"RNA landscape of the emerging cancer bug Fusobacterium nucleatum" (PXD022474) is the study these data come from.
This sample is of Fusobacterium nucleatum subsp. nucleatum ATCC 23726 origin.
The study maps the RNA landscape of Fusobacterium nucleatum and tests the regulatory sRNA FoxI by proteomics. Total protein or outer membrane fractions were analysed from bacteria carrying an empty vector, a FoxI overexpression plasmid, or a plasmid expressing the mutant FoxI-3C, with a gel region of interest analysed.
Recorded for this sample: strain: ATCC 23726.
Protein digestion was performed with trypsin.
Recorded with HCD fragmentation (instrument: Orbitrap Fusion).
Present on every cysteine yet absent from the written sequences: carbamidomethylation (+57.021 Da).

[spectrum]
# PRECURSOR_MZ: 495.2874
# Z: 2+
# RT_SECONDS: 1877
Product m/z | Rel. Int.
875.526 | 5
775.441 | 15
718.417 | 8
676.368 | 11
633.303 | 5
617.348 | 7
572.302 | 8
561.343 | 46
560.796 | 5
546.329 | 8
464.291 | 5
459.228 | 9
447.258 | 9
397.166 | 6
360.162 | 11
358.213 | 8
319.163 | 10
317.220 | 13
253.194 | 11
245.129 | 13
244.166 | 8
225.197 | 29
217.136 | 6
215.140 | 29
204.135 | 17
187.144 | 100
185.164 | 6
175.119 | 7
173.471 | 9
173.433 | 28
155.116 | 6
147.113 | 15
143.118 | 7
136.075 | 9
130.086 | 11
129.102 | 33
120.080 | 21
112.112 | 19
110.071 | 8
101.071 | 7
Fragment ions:
120.08,immonium F
129.10,y1-H2O
130.09,y1-NH3
147.11,y1
187.14,a2
204.14,y2
215.14,b2
217.14,PF-CO internal
245.13,PF internal
317.22,y3
358.21,PFI internal
447.26,y4-NH3
459.23,VDPF internal
464.29,y4
561.34,y5
676.37,y6
775.44,y7
Shortlist: {"TLVDPFIGK": 0.99}
Modified residues: none; Bonds covered: 7 of 8